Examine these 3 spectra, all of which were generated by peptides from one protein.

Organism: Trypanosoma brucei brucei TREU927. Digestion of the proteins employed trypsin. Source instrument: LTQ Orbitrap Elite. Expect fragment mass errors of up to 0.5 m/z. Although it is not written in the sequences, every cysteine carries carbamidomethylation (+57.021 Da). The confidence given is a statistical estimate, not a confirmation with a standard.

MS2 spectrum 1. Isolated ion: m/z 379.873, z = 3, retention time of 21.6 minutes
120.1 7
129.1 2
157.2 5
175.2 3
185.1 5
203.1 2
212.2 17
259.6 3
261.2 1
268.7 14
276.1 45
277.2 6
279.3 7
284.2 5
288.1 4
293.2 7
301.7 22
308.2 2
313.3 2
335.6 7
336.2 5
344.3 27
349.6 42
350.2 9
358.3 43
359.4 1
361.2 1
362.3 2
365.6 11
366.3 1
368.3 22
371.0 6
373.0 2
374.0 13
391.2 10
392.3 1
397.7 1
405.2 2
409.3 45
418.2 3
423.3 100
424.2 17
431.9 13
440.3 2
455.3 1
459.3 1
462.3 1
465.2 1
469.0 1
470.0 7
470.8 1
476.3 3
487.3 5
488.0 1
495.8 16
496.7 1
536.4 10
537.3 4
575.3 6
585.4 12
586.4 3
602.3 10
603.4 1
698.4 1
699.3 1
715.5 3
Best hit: FKDPNLFTR (prob. 99%)
Matched peaks: 175.2 y(1), 423.3 y(3), 212.2 y(3)++, 536.4 y(4), 268.7 y(4)++, 495.8 y(8)++, 391.2 b(3), 602.3 b(5), 301.7 b(5)++, 358.3 b(6)++, 157.2 y(1)-H2O, 405.2 y(3)-H2O, 276.1 y(2) or b(2), 431.9 y(7)++ or b(7)++, 392.3 b(3) isotope, 424.2 y(3) isotope, 537.3 y(4) isotope, 603.4 b(5) isotope

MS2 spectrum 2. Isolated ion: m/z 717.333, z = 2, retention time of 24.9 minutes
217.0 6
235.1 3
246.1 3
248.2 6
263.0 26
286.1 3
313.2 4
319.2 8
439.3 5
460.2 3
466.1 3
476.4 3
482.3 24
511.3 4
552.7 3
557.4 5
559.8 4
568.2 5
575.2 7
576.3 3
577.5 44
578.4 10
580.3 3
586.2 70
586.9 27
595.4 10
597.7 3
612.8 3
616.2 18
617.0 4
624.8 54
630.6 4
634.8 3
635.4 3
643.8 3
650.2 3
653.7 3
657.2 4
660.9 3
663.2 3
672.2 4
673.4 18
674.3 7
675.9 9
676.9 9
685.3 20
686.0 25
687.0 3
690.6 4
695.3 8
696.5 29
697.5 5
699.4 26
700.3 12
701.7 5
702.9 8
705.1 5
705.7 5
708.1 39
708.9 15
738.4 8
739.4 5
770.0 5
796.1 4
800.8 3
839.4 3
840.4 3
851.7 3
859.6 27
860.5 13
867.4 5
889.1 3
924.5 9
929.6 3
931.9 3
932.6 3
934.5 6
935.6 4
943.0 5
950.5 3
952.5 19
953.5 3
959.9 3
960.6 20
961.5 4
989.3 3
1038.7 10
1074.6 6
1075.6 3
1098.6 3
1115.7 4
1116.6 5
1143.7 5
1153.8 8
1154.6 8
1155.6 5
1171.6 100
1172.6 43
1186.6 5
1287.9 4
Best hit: M[Oxidation]DPNTYTLYATK (prob. 99%)
Matched peaks: 248.2 y(2), 319.2 y(3), 482.3 y(4), 595.4 y(5), 696.5 y(6), 859.6 y(7), 960.6 y(8), 1074.6 y(9), 1171.6 y(10), 586.2 y(10)++, 263.0 b(2), 575.2 b(5), 738.4 b(6), 839.4 b(7), 952.5 b(8), 1115.7 b(9), 1186.6 b(10), 577.5 y(10)-H2O++, 934.5 b(8)-H2O, 235.1 a(2), 708.1 parent-H2O++, 576.3 b(5) isotope, 697.5 y(6) isotope, 860.5 y(7) isotope, 935.6 b(8)-H2O isotope, 953.5 b(8) isotope, 961.5 y(8) isotope, 1075.6 y(9) isotope, 1172.6 y(10) isotope

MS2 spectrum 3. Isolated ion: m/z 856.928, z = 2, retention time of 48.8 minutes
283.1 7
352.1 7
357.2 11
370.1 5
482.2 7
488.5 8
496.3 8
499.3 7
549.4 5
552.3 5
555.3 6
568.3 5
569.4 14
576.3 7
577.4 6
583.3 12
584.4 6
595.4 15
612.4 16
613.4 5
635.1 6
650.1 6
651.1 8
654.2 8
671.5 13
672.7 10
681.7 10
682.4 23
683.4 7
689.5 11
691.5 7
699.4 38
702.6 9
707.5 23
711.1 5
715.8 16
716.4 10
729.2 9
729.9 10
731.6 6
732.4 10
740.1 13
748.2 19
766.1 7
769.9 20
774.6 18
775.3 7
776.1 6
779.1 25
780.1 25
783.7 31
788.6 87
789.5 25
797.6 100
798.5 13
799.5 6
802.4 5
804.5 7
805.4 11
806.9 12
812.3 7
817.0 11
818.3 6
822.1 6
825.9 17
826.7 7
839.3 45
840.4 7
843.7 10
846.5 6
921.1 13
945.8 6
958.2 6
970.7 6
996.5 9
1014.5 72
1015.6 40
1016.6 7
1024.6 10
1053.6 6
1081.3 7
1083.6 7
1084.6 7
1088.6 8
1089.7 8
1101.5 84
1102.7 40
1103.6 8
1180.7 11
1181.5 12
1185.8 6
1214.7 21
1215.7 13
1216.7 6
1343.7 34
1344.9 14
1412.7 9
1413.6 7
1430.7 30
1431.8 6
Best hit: GVVNELSPLDRYSYT (prob. 99%)
Matched peaks: 283.1 y(2), 689.5 y(5), 804.5 y(6), 1014.5 y(8), 1101.5 y(9), 1214.7 y(10), 1343.7 y(11), 779.1 y(13)++, 499.3 b(5), 612.4 b(6), 699.4 b(7), 1024.6 b(10), 1180.7 b(11), 1430.7 b(13), 797.6 b(14)++, 1083.6 y(9)-H2O, 482.2 b(5)-NH3, 595.4 b(6)-NH3, 682.4 b(7)-NH3, 1412.7 b(13)-H2O, 996.5 y(8)-H2O or a(10), 613.4 b(6) isotope, 683.4 b(7)-NH3 isotope, 1015.6 y(8) isotope, 1215.7 y(10) isotope, 1344.9 y(11) isotope, 1431.8 b(13) isotope

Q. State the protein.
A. Uncharacterized protein (Tb11.02.1110, Q386E8).

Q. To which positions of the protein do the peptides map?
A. MDPNTYTLYATK (72-83), FKDPNLFTR (162-170), GVVNELSPLDRYSYT (171-185).

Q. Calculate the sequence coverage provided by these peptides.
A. 36 of 185 residues, which is 19%.